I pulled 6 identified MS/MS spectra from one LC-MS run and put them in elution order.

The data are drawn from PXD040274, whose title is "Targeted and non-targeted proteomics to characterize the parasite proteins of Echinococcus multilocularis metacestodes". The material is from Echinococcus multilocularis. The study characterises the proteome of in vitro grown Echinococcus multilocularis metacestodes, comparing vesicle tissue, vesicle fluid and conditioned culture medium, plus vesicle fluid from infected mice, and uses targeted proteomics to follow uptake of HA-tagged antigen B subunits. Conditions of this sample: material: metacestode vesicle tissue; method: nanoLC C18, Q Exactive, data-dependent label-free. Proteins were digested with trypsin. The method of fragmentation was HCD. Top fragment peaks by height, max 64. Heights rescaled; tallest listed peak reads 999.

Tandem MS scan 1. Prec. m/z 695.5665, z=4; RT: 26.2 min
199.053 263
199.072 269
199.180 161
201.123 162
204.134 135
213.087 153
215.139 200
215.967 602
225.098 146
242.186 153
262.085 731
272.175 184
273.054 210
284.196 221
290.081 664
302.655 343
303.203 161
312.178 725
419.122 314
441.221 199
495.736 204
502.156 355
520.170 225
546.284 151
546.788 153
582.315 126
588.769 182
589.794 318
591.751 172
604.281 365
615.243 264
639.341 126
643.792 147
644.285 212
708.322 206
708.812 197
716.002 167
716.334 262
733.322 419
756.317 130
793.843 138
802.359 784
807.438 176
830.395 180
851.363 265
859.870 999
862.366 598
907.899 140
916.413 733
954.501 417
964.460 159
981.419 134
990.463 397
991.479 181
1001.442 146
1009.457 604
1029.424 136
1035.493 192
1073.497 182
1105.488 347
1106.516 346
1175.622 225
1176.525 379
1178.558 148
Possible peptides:
1. C[+57.0215]EETIKWLDGNQQADKEEYEHR with an M+1 precursor [0.99]
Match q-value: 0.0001 | Measured neutral mass: 2778.237 Da (M+1 peak)
Identified fragments: y2 312.178, y3 441.221, y4 604.281, y5 733.322, y6 862.366, y7 990.463, y7²⁺ 495.736, y8 1105.488, y9 1176.525, y9²⁺ 588.769, y13²⁺ 802.359, y14²⁺ 859.870, y15²⁺ 916.413, y16²⁺ 1009.457, y17²⁺ 1073.497, y17³⁺ 716.002, y20³⁺ 830.395, b2 290.081, b3 419.122, b4 520.170, y10-H2O²⁺ 643.792, y10-NH3²⁺ 644.285, y13-NH3²⁺ 793.843, y14-NH3²⁺ 851.363, y15-NH3²⁺ 907.899, b4-H2O 502.156, b5-H2O 615.243, a2 262.085, TI internal 215.139, IK internal 242.186, y17³⁺ 13C 716.334

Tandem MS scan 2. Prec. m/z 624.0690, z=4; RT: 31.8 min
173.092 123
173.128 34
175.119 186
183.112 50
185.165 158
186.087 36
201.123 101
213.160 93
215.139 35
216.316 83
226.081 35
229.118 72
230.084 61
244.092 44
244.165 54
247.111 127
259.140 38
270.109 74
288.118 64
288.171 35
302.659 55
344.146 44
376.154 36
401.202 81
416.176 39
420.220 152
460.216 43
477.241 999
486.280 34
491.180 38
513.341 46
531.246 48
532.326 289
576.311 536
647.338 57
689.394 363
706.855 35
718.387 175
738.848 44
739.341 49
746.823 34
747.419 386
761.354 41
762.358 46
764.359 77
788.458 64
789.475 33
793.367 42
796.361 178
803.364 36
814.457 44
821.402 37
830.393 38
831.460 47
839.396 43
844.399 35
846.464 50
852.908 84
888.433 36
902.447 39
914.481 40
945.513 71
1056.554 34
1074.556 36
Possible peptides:
1. VM[+15.9949]EDSGLKKEDIDDIVLVGGSTR with an M+1 precursor [0.99]
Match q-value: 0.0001 | Measured neutral mass: 2492.247 Da (M+1 peak)
Identified fragments: y1 175.119, y4 420.220, y5 477.241, y6 576.311, y7 689.394, y8 788.458, b2 247.111, b3 376.154, b4 491.180, b13²⁺ 738.848, b14²⁺ 796.361, b14³⁺ 531.246, b15²⁺ 852.908, y2-NH3 259.140, y5-NH3 460.216, b2-CH4SO 183.112, IV-CO internal 185.165, DI-CO internal 201.123, IV internal 213.160, DI internal 229.118, DID internal 344.146

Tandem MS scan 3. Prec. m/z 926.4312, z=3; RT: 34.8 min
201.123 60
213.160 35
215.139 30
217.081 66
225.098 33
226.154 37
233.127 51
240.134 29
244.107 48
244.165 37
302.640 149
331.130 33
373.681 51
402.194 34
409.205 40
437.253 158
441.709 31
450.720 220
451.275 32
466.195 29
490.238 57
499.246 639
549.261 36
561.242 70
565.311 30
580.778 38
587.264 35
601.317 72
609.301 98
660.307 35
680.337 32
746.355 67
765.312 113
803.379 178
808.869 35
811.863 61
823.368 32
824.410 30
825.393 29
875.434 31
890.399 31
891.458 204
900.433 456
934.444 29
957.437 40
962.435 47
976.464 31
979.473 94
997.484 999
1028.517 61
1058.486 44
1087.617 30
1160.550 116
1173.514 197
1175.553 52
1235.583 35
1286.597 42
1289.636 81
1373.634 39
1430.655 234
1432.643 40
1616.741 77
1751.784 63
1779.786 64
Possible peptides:
1. SENYDRPPVDLSGWYPPGHGDVYR with an M+1 precursor [0.99]
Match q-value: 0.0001 | Measured neutral mass: 2776.272 Da (M+1 peak)
Identified fragments: y3 437.253, y5 609.301, y6 746.355, y6²⁺ 373.681, y7 803.379, y7²⁺ 402.194, y8 900.433, y8²⁺ 450.720, y9 997.484, y9²⁺ 499.246, y10 1160.550, y10²⁺ 580.778, b2 217.081, b3 331.130, b6 765.312, b9 1058.486, b10 1173.514, b10²⁺ 587.264, b11 1286.597, b12 1373.634, b13 1430.655, b14 1616.741, b14²⁺ 808.869, b15 1779.786, b15²⁺ 890.399, y8-H2O²⁺ 441.709, y9-H2O 979.473, y9-H2O²⁺ 490.238, LS internal 201.123, GW internal 244.107, PPVD internal 409.205, PPGHGD internal 561.242

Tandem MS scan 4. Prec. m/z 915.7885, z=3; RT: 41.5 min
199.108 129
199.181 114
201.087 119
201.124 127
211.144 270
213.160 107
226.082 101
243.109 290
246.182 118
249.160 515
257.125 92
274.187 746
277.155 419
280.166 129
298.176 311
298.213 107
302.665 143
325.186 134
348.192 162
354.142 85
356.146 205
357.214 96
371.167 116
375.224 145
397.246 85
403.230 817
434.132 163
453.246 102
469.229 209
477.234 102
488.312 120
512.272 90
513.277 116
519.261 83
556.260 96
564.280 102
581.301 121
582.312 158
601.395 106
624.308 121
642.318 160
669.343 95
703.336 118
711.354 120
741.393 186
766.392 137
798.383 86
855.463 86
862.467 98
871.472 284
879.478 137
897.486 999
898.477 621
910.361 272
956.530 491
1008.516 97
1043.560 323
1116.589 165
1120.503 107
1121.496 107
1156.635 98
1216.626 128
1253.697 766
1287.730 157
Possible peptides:
1. YLAETGC[+57.0215]DPINQQPLSPEELIEVK with an M+2 precursor [0.90]
2. YLAETGC[+57.0215]DPIN[+0.9840]QQPLSPEELIEVK with an M+1 precursor [0.05]
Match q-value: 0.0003 | Measured neutral mass: 2744.344 Da (M+2 peak)
Identified fragments for the first candidate: y2 246.182, y3 375.224, y4 488.312, y5 601.395, y8 956.530, y9 1043.560, y11 1253.697, b2 277.155, b3 348.192, b4 477.234, b8 910.361, b10 1120.503, y3-H2O 357.214, y9-H2O²⁺ 513.277, a2 249.160, PLS-H2O internal 280.166, PLS internal 298.176, PIN internal 325.186, PEE internal 356.146, NQQ internal 371.167, TGC[+57.0215]D internal 434.132, PINQ internal 453.246, PEEL internal 469.229, PINQQ internal 581.301, PEELI internal 582.312, PEELIE internal 711.354

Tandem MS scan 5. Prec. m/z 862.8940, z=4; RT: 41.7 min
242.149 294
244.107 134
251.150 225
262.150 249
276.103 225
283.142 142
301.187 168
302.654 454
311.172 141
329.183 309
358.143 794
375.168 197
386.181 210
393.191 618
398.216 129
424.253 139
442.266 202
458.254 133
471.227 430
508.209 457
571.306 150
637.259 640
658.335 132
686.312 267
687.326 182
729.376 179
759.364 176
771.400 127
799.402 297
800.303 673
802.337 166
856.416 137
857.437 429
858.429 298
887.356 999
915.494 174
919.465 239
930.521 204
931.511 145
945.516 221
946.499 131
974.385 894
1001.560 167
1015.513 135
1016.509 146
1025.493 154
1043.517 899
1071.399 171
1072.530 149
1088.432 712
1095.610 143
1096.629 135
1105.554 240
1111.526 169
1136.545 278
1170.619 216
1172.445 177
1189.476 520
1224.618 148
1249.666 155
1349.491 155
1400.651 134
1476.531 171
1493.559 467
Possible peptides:
1. LKSEAEAAGWPMEISAGLIGSC[+57.0215]TNSSYEDMSR with an M+1 precursor [0.99]
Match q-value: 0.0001 | Measured neutral mass: 3447.547 Da (M+1 peak)
Identified fragments: y2 262.150, y3 393.191, y4 508.209, y5 637.259, y7 887.356, y8 974.385, y9 1088.432, y10 1189.476, y11 1349.491, y13 1493.559, b4 458.254, b6 658.335, b7 729.376, b9 857.437, b10 1043.517, b13 1400.651, y9-NH3 1071.399, y10-NH3 1172.445, y13-NH3 1476.531, b10-H2O 1025.493, a10 1015.513, AGL internal 242.149, GW internal 244.107, ISAG internal 329.183, PME internal 358.143, AAGW internal 386.181, PMEI internal 471.227, a10 13C 1016.509

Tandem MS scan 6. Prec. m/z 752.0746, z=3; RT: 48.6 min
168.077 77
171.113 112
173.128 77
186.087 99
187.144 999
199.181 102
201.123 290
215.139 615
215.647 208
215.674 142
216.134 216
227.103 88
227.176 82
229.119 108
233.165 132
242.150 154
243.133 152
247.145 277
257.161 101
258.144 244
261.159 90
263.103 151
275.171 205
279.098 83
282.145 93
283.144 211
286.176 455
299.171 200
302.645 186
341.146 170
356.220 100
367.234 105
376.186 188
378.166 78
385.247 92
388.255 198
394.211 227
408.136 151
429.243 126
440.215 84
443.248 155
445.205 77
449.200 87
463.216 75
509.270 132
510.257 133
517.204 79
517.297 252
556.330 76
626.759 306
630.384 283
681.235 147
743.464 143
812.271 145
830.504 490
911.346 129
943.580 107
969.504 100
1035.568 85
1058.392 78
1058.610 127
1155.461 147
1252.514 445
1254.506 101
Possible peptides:
1. TIAVYDLGGGTFDISLLEIQK with an M+1 precursor [0.99]
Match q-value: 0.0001 | Measured neutral mass: 2253.202 Da (M+1 peak)
Identified fragments: y2 275.171, y3 388.255, y4 517.297, y5 630.384, y6 743.464, y7 830.504, y8 943.580, y9 1058.610, b2 215.139, b3 286.176, b4 385.247, y2-H2O 257.161, y2-NH3 258.144, b4-H2O 367.234, a2 187.144, LLE internal 356.220, FDI internal 376.186, VYD internal 378.166, SLLE internal 443.248, AVYD internal 449.200, FDIS internal 463.216